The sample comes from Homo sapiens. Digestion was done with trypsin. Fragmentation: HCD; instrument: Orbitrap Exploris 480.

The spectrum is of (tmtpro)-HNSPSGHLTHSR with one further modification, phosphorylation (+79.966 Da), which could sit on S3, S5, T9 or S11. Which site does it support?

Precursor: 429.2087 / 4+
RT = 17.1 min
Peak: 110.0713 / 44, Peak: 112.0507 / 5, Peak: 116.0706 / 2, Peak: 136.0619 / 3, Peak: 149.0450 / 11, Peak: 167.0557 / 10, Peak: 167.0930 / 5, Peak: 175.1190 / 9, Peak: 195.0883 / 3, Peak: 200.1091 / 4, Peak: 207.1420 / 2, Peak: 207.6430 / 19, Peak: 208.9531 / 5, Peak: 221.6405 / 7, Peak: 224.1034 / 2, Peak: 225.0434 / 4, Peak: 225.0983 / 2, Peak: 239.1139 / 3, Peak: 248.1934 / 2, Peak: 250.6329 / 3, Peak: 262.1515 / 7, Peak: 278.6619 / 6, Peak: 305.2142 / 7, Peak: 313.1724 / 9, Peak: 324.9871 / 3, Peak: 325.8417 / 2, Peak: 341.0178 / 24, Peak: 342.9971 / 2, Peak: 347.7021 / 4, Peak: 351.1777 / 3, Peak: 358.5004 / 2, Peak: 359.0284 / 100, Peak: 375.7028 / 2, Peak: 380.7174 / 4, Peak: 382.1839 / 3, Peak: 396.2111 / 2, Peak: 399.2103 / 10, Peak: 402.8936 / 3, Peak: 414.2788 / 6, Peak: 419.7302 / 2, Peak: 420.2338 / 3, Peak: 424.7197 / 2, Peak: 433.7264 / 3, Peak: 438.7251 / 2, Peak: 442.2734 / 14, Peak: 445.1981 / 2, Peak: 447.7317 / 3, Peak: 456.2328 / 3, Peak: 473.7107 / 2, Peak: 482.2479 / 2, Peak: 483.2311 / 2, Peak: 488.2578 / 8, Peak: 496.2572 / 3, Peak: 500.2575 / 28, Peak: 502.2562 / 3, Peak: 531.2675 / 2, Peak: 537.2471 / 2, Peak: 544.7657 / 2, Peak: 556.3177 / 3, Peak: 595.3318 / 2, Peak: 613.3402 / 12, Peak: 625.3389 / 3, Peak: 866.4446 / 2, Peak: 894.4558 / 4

Result: site S3, (tmtpro)-HNS(ph)PSGHLTHSR. The observation of y8++ at 447.7317, y9++ at 496.2572 and y8 at 894.4558 is consistent with S3 and inconsistent with S5. Putting the modification on S3 matches y4 at 500.2575, y5 at 613.3402 and y8 at 894.4558; putting it on T9 does not. Judged by y3 at 399.2103, y4 at 500.2575 and y5 at 613.3402, the fit is to S3 and not to S11.

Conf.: 99%
Marked peaks: y1 175.1190, y2 262.1515, y3 399.2103, y3++ 200.1091, y4 500.2575, y4++ 250.6329, y5 613.3402, y6++ 375.7028, y8 894.4558, y8++ 447.7317, y9++ 496.2572, b1 442.2734, b1++ 221.6405, b2 556.3177, b2++ 278.6619, y3-NH3 382.1839, y4-H2O 482.2479, y4-NH3 483.2311, y5-H2O 595.3318, y8-H2O++ 438.7251, b3-H3PO4 625.3389, b3-H3PO4++ 313.1724, b5-H2O++ 445.1981, b6-H3PO4 866.4446, b6-H3PO4++ 433.7264, b6-H2O++ 473.7107, b7-H3PO4++ 502.2562, a1 414.2788, int GH-CO 167.0930, int GH 195.0883, int HS 225.0983, int TH 239.1139, Imm-H 110.0713, intact tag 305.2142